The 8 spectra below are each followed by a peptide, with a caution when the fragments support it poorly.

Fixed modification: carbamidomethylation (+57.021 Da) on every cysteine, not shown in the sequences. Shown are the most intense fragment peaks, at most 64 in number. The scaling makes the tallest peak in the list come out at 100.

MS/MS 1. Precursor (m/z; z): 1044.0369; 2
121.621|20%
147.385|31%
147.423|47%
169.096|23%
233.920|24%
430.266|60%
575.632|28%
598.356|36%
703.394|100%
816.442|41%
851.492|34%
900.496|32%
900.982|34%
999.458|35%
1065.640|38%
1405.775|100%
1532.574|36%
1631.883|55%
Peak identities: 430.266 is y4; 598.356 is y6 +PA; 1065.640 is y10; 1405.775 is y13 +PDQ; 703.394 is y13^2+; 1631.883 is y15 +PE; 816.442 is y15^2+; 900.496 is y17^2+ +PA
Possible sequences: {"ASEPAPEPDQPKLEPAPVSK": "90%"}

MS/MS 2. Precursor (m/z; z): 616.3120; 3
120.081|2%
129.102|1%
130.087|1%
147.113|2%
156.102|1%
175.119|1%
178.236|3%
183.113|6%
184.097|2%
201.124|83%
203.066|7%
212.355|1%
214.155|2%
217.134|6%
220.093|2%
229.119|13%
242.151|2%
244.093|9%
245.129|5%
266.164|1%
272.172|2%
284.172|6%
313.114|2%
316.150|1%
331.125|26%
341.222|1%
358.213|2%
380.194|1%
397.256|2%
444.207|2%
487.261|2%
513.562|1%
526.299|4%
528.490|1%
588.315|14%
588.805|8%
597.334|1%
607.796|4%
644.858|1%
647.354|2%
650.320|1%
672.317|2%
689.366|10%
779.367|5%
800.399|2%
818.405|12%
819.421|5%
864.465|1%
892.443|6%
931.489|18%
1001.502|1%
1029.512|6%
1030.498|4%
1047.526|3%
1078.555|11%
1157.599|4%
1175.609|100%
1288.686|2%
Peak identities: 147.113 is y1 +K; 284.172 is y2 +H; 397.256 is y3 +L; 526.299 is y4 +E; 689.366 is y5 +Y; 818.405 is y6 +E; 931.489 is y7 +L; 1078.555 is y8 +F; 1175.609 is y9 +P; 588.315 is y9^2+; 1288.686 is y10 +L; 644.858 is y10^2+; 229.119 is b2 +DI; 316.150 is b3 +S; 672.317 is b6 +DQL; 1029.512 is b9 +PFL; 129.102 is y1-H2O; 130.087 is y1-NH3; 266.164 is y2-H2O; 800.399 is y6-H2O; 1157.599 is y9-H2O; 201.124 is a2; 203.066 is int(SD); 214.155 is int(QL-CO); 217.134 is int(PF-CO); 242.151 is int(QL); 244.093 is int(DQ); 245.129 is int(PF); 313.114 is int(SDQ-H2O); 331.125 is int(SDQ); 358.213 is int(LPF); 380.194 is int(ELH); 444.207 is int(ISDQ); 650.320 is int(PFLEY); 120.081 is imm. F
Possible sequences: {"DISDQLPFLEYELHK": "50%", "DLSDQLPFLEYELHK": "50%"}
Mass alone cannot separate the I and L versions.

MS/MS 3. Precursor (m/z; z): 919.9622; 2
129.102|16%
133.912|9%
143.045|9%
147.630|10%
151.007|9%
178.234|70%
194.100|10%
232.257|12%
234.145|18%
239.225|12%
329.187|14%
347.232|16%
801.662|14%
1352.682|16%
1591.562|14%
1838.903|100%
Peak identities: 234.145 is y2 +SK; 347.232 is y3 +L; 1352.682 is y11; 329.187 is b3 +KAE; 129.102 is y1-H2O
Possible sequences: {"KAEASFWTVEEVDLSK": "90%"}

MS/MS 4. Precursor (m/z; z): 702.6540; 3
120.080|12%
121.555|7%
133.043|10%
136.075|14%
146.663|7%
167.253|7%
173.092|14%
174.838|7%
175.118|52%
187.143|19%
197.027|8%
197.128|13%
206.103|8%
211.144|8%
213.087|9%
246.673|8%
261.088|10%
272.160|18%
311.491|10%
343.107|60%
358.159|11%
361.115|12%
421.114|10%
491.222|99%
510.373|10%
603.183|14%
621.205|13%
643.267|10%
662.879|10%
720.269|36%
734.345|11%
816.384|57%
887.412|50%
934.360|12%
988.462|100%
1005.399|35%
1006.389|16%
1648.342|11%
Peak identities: 175.118 is y1 +R; 491.222 is y4 +SND; 816.384 is y7 +LPD; 887.412 is y8 +A; 988.462 is y9 +T; 361.115 is b3 +EAC; 621.205 is b5 +ME; 720.269 is b6 +V; 934.360 is b8 +VD; 1005.399 is b9 +A; 343.107 is b3-H2O; 603.183 is b5-H2O; 173.092 is a2; 211.144 is int(LP); 213.087 is int(PD); 261.088 is int(ME); 133.043 is imm. C(cam)
Possible sequences: {"EACMEVVDAITALPDSNDR": "99%"}

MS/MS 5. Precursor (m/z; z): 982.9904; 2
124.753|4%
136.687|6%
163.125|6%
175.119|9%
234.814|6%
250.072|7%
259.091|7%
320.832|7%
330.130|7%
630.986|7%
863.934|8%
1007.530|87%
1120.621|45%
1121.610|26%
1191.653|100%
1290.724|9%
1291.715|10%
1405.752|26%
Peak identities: 175.119 is y1 +R; 1007.530 is y9; 1120.621 is y10 +L; 1191.653 is y11 +A; 1290.724 is y12 +V; 1405.752 is y13 +D; 330.130 is int(AEE)
Possible sequences: {"VAEEMDVALGQQVGYSIR": "90%"}

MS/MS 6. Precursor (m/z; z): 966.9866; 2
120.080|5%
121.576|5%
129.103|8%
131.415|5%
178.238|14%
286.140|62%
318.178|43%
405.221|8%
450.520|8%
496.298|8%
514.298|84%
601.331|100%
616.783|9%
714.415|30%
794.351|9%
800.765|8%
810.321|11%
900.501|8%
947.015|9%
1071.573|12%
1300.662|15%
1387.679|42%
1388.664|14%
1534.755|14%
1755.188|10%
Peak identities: 318.178 is y3 +GNK; 514.298 is y5 +PV; 601.331 is y6 +S; 714.415 is y7 +I; 1071.573 is y11; 1300.662 is y13 +ND; 1387.679 is y14 +S; 1534.755 is y15 +F; 286.140 is b3 +GDI; 129.103 is y1-H2O; 120.080 is imm. F
Possible sequences: {"GDILFSNDGNSVISPVGNK": "99%"}

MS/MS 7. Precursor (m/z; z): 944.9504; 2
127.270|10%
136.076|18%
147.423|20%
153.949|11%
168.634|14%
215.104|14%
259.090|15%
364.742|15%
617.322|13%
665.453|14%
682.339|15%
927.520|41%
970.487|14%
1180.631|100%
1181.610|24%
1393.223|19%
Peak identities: 970.487 is y9; 1180.631 is y11 +PL; 259.090 is b2 +EE; 617.322 is y12-H2O^2+; 682.339 is y13-NH3^2+; 136.076 is imm. Y
Possible sequences: {"EEYSEAPLEVSTGNHVK": "60%", "another sequence or form": "40%"}

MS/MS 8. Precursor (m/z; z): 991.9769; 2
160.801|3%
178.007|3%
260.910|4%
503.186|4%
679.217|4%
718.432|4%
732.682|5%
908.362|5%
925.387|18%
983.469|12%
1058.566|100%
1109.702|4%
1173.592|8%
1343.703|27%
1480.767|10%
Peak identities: 1058.566 is y9; 1173.592 is y10 +D; 1343.703 is y12 +GL; 1480.767 is y13 +H; 503.186 is b4; 925.387 is b8; 908.362 is b8-NH3; 983.469 is precursor-NH3^2+
Possible sequences: {"CIDNHGLDPELLCTLGR": "90%"}

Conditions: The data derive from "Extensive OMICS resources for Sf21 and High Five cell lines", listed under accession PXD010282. Species in the dataset: Spodoptera frugiperda and Trichoplusia ni. Digest: trypsin. Processing: isotope clusters collapsed and converted to charge 1; other peaks left as measured.